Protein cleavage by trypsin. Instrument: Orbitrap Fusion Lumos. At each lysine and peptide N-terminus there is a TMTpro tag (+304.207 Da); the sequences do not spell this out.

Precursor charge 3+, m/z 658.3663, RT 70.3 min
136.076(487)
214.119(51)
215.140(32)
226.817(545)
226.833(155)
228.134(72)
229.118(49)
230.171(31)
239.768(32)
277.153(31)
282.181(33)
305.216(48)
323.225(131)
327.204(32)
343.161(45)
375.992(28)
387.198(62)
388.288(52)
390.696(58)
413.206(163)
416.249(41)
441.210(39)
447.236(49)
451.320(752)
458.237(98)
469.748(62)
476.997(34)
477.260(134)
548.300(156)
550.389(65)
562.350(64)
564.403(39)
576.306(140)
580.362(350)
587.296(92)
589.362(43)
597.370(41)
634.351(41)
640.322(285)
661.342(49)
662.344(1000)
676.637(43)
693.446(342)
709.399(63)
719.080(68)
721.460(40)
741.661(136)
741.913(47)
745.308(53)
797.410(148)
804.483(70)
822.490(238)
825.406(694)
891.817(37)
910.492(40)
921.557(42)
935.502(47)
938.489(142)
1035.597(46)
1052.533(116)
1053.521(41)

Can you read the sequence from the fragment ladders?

Neutral mass 1972.077 Da (precursor m/z 658.3663, 3+).

We read the y series from the C-terminus, starting from water plus a proton (19.018):
y1 451.320: +432.302 = K(+304.21)
y2 580.362: +129.042 = E
y3 693.446: +113.084 = L/I
y4 822.490: +129.044 = E
y5 921.557: +99.067 = V
y6 1035.597: +114.040 = N
Last y ion to MH+: 937.49 = residues left unassigned

Reading the b ions from the N-terminus, with a proton (1.007) as the start:
b2 477.260: +476.253 = a gap that fits D + G, after taking off the terminal +304.21 (order open)
b3 548.300: +71.040 = A
b4 662.344: +114.044 = N
b5 825.406: +163.062 = Y
b6 938.489: +113.083 = L/I
b7 1052.533: +114.044 = N

Partial sequence: (476.253 Da)ANYLNVELEK. L stands for leucine or isoleucine, which have the same mass.

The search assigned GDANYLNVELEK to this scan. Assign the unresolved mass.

476.253 Da is [TMTpro]-GD, whose residues add up to 476.256.
Calculated mass 1972.076 Da; observed 1972.077 Da.

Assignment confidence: 99%
Interpreted peaks: 136.08 is imm. Y | 214.12 is NV internal | 228.13 is LN internal | 229.12 is VE internal | 277.15 is YL internal | 305.22 is whole tag | 327.20 is LNV internal | 343.16 is NVE internal | 451.32 is y1 | 477.26 is b2 | 548.30 is b3 | 562.35 is y2-H2O | 580.36 is y2 | 634.35 is a4 | 662.34 is b4 | 693.45 is y3 | 797.41 is a5 | 804.48 is y4-H2O | 822.49 is y4 | 825.41 is b5 | 910.49 is a6 | 921.56 is y5 | 938.49 is b6 | 1035.60 is y6 | 1052.53 is b7